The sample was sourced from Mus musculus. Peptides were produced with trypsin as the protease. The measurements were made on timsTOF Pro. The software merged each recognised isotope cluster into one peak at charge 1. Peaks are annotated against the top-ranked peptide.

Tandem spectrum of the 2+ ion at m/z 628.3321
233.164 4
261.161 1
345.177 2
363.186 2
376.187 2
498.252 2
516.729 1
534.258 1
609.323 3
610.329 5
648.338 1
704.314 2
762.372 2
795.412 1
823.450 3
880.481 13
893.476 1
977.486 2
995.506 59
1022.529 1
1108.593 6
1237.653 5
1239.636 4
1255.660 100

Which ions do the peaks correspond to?
363.19 -> y3 +ESK, 609.32 -> y5 +FV, 823.45 -> y6 +K(+86.04), 880.48 -> y7 +G, 995.51 -> y8 +D, 498.25 -> y8^2+, 1108.59 -> y9 +I, 261.16 -> b2 +FI, 376.19 -> b3 +D, 893.48 -> b7, 1022.53 -> b8 +E, 345.18 -> y3-18, 977.49 -> y8-18, 233.16 -> a2, 1255.66 -> prec, 534.26 -> int DGK(+86.04)F

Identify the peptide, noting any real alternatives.
FIDGK(+86.04)FVESK (prob. 0.90)

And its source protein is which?
Methylmalonate-semialdehyde/malonate-semialdehyde dehydrogenase [acylating], mitochondrial (Aldh6a1, Q9EQ20), residues 43 to 52.

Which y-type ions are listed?
y3, y5, y6, y7, y8 and y9.

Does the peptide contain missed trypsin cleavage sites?
Count: 0.

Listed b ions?
b2, b3, b7 and b8.